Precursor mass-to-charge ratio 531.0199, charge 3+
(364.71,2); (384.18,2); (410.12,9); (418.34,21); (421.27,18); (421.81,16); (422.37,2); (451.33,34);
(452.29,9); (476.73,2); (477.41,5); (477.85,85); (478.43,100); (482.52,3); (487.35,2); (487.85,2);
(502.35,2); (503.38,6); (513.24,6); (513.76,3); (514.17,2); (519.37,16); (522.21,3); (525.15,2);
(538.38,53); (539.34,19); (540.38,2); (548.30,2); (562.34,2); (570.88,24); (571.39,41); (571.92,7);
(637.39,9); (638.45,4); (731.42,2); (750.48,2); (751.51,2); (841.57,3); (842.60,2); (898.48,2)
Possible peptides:
* [+304.2071]-VNPLLLVSK[+304.2071] (highly likely)
Molecular formula: C62[13C]14H133N13[15N]4O18; Bonds covered: 4 of 8; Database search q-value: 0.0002; Protein match: Dihydrolipoamide acetyltransferase component of pyruvate dehydrogenase complex (KY5_4135, A0A291QCG1); Order not shown by the fragments: V1-L5
Assignments: 451.33 y1, 538.38 y2, 637.39 y3, 750.48 y4, 841.57 b5, 421.27 b5 2+, 477.85 b6 2+, 570.88 b8 2+, 452.29 y1 M+1, 539.34 y2 M+1, 638.45 y3 M+1, 842.60 b5 M+1

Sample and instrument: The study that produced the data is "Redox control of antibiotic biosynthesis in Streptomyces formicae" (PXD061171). Sample source (organism): Streptomyces formicae. Recorded for this sample: material: whole-cell biomass; medium: SFM agar; time: 5 days growth. The peptides result from digestion with trypsin. Fragment spectra were generated by CID and measured on Orbitrap Eclipse. MS2 resolution: low (0.5 m/z tolerance).